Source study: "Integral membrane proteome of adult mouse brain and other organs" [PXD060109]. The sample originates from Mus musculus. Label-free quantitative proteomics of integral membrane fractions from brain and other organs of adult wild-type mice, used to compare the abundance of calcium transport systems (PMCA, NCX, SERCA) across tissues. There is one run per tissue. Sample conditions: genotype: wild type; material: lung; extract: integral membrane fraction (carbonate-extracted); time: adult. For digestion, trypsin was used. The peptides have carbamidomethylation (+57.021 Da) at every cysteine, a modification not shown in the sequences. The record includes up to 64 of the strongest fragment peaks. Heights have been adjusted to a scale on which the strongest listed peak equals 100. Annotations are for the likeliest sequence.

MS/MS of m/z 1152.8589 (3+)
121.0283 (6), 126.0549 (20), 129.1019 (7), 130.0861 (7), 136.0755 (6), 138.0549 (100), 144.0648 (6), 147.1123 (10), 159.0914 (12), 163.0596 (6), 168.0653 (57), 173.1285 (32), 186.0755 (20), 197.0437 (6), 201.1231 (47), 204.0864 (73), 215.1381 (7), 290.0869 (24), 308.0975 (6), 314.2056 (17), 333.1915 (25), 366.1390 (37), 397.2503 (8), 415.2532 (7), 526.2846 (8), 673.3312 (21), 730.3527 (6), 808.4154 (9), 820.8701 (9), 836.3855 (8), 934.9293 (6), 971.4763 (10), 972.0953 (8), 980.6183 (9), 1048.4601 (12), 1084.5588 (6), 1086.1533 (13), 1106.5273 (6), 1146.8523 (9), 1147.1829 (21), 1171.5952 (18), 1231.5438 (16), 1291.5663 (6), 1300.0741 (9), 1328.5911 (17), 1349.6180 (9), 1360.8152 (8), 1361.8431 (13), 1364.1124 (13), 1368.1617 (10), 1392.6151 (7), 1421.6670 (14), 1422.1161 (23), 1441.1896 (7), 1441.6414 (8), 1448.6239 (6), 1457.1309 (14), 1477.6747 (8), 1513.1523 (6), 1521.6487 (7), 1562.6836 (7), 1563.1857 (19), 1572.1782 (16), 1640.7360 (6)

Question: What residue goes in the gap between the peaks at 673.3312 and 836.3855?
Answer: The gap comes to 163.0543. The residue that fits is tyrosine (Y), residue mass 163.0633.

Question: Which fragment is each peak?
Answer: y1-H2O (129.1019), y1-NH3 (130.0861), immonium Y (136.0755), y1 (147.1123), immonium W (159.0914), a2 (173.1285), b2 (201.1231), int LT (215.1381), b3 (314.2056), y2 (333.1915), b4 (415.2532), b5-H2O (526.2846), y6 (673.3312), b7 (730.3527), y13++ (820.8701), y7 (836.3855), y15++ (934.9293), y27+++ (1048.4601), y28+++ (1086.1533), y9 (1106.5273), prec-H2O+++ (1146.8523), prec-NH3+++ (1147.1829), y20++ (1231.5438), y21-NH3++ (1291.5663), y21++ (1300.0741), y22++ (1328.5911), y11 (1349.6180), y23++ (1364.1124), b24++ (1392.6151), y25-NH3++ (1448.6239), y25++ (1457.1309), y12 (1477.6747), y26-NH3++ (1513.1523), y26++ (1521.6487), b28++ (1562.6836), y27-H2O++ (1563.1857), y27++ (1572.1782), y13 (1640.7360)

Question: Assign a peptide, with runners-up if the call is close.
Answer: SLLTEADAGHTEFTDEVYQNENRYPGGEWK, probability 0.99